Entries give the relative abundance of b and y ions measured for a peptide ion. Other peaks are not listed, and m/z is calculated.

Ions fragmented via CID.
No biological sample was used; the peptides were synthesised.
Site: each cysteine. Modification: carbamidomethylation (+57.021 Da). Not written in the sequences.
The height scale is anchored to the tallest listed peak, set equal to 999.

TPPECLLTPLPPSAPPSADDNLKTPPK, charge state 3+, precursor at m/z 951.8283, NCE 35
-----
> 341.22 50 [y3],
> 442.27 20 [y4],
> 456.76 10 [y8++],
> 585.23 10 [b5],
> 593.31 10 [y11++],
> 641.84 20 [y12++],
> 690.36 659 [y13++],
> 698.32 40 [b6],
> 725.88 50 [y14++],
> 769.40 10 [y15++],
> 797.49 30 [y7],
> 811.40 120 [b7],
> 817.92 10 [y16++],
> 866.45 999 [y17++],
> 912.45 180 [b8],
> 922.99 20 [y18++],
> 971.52 320 [y19++],
> 1022.04 290 [y20++],
> 1027.54 20 [y9],
> 1078.58 120 [y21++],
> 1098.58 10 [y10],
> 1122.59 340 [b10],
> 1135.13 50 [y22++],
> 1185.61 20 [y11],
> 1215.14 30 [y23++],
> 1219.64 10 [b11],
> 1257.13 40 [b24++],
> 1279.66 20 [y24++],
> 1282.66 70 [y12],
> 1328.19 200 [y25++],
> 1379.72 280 [y13],
> 1403.72 10 [b13],
> 1450.75 20 [y14],
> 1474.76 160 [b14],
> 1634.84 20 [y16]
-----

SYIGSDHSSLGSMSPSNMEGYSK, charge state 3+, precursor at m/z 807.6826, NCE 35
-----
> 234.14 10 [y2],
> 251.10 20 [b2],
> 364.19 30 [b3],
> 397.21 10 [y3],
> 454.23 70 [y4],
> 506.72 539 [y9++],
> 524.24 20 [b10++],
> 550.24 310 [y10++],
> 583.27 60 [y5],
> 596.27 70 [b12++],
> 615.76 90 [y11++],
> 659.28 40 [y12++],
> 661.79 200 [b13++],
> 687.79 250 [y13++],
> 705.30 679 [b14++],
> 714.31 50 [y6],
> 744.33 50 [y14++],
> 753.83 40 [b15++],
> 797.35 30 [b16++],
> 828.36 70 [y7],
> 831.36 10 [y16++],
> 854.37 40 [b17++],
> 915.39 90 [y8],
> 919.89 80 [b18++],
> 934.39 20 [b9],
> 984.41 130 [b19++],
> 1000.92 20 [y19++],
> 1012.44 999 [y9],
> 1029.43 240 [y20++],
> 1047.47 90 [b10],
> 1085.97 210 [y21++],
> 1094.45 210 [b21++],
> 1099.47 500 [y10],
> 1104.50 50 [b11],
> 1137.97 20 [b22++],
> 1191.53 80 [b12],
> 1230.51 50 [y11],
> 1322.57 120 [b13],
> 1409.60 150 [b14]
-----

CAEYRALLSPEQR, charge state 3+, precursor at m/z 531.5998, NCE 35
-----
> 175.12 60 [y1],
> 232.08 80 [b2],
> 265.14 370 [y4++],
> 303.18 370 [y2],
> 308.66 250 [y5++],
> 340.64 40 [b5++],
> 361.12 130 [b3],
> 365.20 60 [y6++],
> 376.16 110 [b6++],
> 421.74 10 [y7++],
> 432.22 400 [y3],
> 457.26 10 [y8++],
> 489.25 430 [b8++],
> 524.18 190 [b4],
> 529.27 10 [y4],
> 616.30 779 [y5],
> 616.84 300 [y10++],
> 645.81 20 [b11++],
> 680.28 80 [b5],
> 681.36 999 [y11++],
> 709.84 20 [b12++],
> 716.88 110 [y12++],
> 729.39 360 [y6],
> 751.32 70 [b6],
> 842.47 20 [y7],
> 864.40 210 [b7],
> 977.49 120 [b8],
> 1064.52 80 [b9]
-----

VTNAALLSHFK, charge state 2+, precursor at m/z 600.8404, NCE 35
-----
> 201.12 60 [b2],
> 294.18 180 [y2],
> 315.17 80 [b3],
> 372.72 30 [y6++],
> 386.20 150 [b4],
> 408.24 20 [y7++],
> 431.24 190 [y3],
> 443.76 30 [y8++],
> 454.25 60 [b9++],
> 457.24 150 [b5],
> 500.78 799 [y9++],
> 518.27 789 [y4],
> 551.31 629 [y10++],
> 570.32 180 [b6],
> 631.36 749 [y5],
> 683.41 130 [b7],
> 744.44 889 [y6],
> 770.44 40 [b8],
> 815.48 999 [y7],
> 886.51 360 [y8],
> 907.50 150 [b9],
> 1000.56 539 [y9],
> 1054.57 160 [b10],
> 1101.61 40 [y10]
-----

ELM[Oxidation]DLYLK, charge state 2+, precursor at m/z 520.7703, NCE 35
-----
> 243.13 32 [b2],
> 260.20 644 [y2],
> 399.71 258 [y6++],
> 423.26 999 [y3],
> 536.34 97 [y4],
> 651.37 451 [y5],
> 798.41 129 [y6],
> 894.43 32 [b7]
-----

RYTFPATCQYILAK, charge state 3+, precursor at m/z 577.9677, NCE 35
-----
> 218.15 129 [y2],
> 331.23 290 [y3],
> 333.17 129 [b5++],
> 368.69 193 [b6++],
> 419.22 226 [b7++],
> 421.22 64 [b3],
> 444.32 193 [y4],
> 448.24 193 [y7++],
> 499.23 709 [b8++],
> 534.28 32 [y9++],
> 563.26 322 [b9++],
> 568.29 999 [b4],
> 607.38 322 [y5],
> 644.79 258 [b10++],
> 656.34 64 [y11++],
> 701.33 387 [b11++],
> 735.44 290 [y6],
> 736.38 548 [b6],
> 757.88 483 [b12++],
> 793.40 870 [b13++],
> 837.43 161 [b7],
> 895.47 226 [y7],
> 996.52 161 [y8],
> 997.46 97 [b8]
-----

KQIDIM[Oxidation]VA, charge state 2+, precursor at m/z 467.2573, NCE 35
-----
> 189.12 110 [y2],
> 336.16 150 [y3],
> 370.24 100 [b3],
> 373.20 300 [b6++],
> 422.73 999 [b7++],
> 449.24 100 [y4],
> 485.27 50 [b4],
> 564.27 70 [y5],
> 598.36 170 [b5],
> 677.35 20 [y6],
> 745.39 490 [b6],
> 844.46 60 [b7]
-----

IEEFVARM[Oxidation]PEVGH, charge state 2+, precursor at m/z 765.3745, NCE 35
-----
> 243.13 83 [b2],
> 312.17 291 [y3],
> 372.18 83 [b3],
> 506.26 42 [y9++],
> 519.24 125 [b4],
> 538.26 708 [y5],
> 579.79 166 [y10++],
> 609.79 125 [b10++],
> 618.31 125 [b5],
> 644.31 874 [y11++],
> 659.33 83 [b11++],
> 685.30 208 [y6],
> 687.84 83 [b12++],
> 689.35 83 [b6],
> 708.83 208 [y12++],
> 841.40 333 [y7],
> 845.45 458 [b7],
> 912.44 666 [y8],
> 992.49 874 [b8],
> 1011.50 208 [y9],
> 1158.57 83 [y10],
> 1218.58 458 [b10],
> 1287.61 83 [y11],
> 1317.65 999 [b11],
> 1374.67 708 [b12]
-----

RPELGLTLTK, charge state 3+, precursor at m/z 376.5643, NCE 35
-----
> 127.58 28 [b2++],
> 147.11 169 [y1],
> 181.13 14 [y3++],
> 192.11 28 [b3++],
> 231.65 310 [y4++],
> 248.16 366 [y2],
> 254.16 774 [b2],
> 277.16 492 [b5++],
> 288.19 295 [y5++],
> 316.70 267 [y6++],
> 333.70 999 [b6++],
> 361.24 506 [y3],
> 383.20 703 [b3],
> 384.22 520 [b7++],
> 437.77 535 [y8++],
> 440.77 183 [b8++],
> 462.29 929 [y4],
> 486.29 28 [y9++],
> 491.29 211 [b9++],
> 496.29 436 [b4],
> 553.31 281 [b5],
> 575.38 225 [y5],
> 632.40 324 [y6],
> 666.39 155 [b6]
-----

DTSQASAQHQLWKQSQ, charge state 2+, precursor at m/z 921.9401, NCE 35
-----
> 362.17 70 [y3],
> 432.17 20 [b4],
> 490.26 390 [y4],
> 503.21 70 [b5],
> 527.78 10 [y8++],
> 590.24 40 [b6],
> 627.32 10 [y10++],
> 661.28 40 [b7],
> 670.84 60 [y11++],
> 676.34 390 [y5],
> 677.31 140 [b12++],
> 706.36 90 [y12++],
> 741.36 70 [b13++],
> 770.39 60 [y13++],
> 789.34 250 [b8],
> 805.39 999 [b14++],
> 813.90 230 [y14++],
> 848.91 709 [b15++],
> 864.43 440 [y15++],
> 926.40 90 [b9],
> 1054.54 669 [y8],
> 1167.54 719 [b11],
> 1182.60 70 [y9],
> 1253.64 140 [y10],
> 1340.67 210 [y11],
> 1353.62 809 [b12],
> 1411.71 90 [y12],
> 1481.71 330 [b13]
-----

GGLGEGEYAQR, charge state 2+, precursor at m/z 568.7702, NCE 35
-----
> 175.12 30 [y1],
> 228.13 60 [b3],
> 285.16 60 [b4],
> 303.18 110 [y2],
> 374.21 210 [y3],
> 414.20 170 [b5],
> 455.21 110 [y8++],
> 471.22 30 [b6],
> 511.75 280 [y9++],
> 537.28 400 [y4],
> 540.26 30 [y10++],
> 600.26 70 [b7],
> 666.32 140 [y5],
> 723.34 999 [y6],
> 763.33 90 [b8],
> 834.36 80 [b9],
> 852.38 200 [y7],
> 909.41 400 [y8],
> 962.42 90 [b10]
-----